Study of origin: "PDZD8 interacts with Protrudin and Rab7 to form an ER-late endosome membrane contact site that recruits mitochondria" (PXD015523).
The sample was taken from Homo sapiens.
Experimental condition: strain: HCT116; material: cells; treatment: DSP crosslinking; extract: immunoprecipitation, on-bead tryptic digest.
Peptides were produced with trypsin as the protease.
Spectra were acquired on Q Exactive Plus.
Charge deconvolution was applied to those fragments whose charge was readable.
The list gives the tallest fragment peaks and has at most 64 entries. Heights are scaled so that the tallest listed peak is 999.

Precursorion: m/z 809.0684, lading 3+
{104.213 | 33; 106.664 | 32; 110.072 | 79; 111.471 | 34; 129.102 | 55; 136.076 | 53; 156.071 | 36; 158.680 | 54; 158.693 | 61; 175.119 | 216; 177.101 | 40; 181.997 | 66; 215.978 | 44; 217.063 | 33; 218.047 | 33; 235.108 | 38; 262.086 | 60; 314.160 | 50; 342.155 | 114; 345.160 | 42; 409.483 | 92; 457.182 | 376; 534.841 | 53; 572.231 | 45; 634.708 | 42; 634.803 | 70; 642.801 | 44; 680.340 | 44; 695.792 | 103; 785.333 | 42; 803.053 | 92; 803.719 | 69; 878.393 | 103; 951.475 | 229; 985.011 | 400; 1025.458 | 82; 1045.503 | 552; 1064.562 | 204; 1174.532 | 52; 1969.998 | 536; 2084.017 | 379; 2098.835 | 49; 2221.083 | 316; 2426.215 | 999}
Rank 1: [Carbamidomethyl]-FHDPDSAVVAQHLTNTVFVDR
Posterior probability: 25%
Alternative assignments: FH[Carbamidomethyl]DPDSAVVAQHLTNTVFVDR (confidence 10%); other (confidence 65%)
The site of the modification is ambiguous.
Precursor neutral mass: 2424.183 Da
Fragment ions, taking the likeliest candidate:
985.011	y18^2+
2084.017	y19
457.182	b3
2221.083	y20
951.475	y8
175.119	y1
1064.562	y9
342.155	b2
803.053	precursor-H2O^3+
1025.458	b9
110.072	Imm-H
314.160	a2
177.101	a1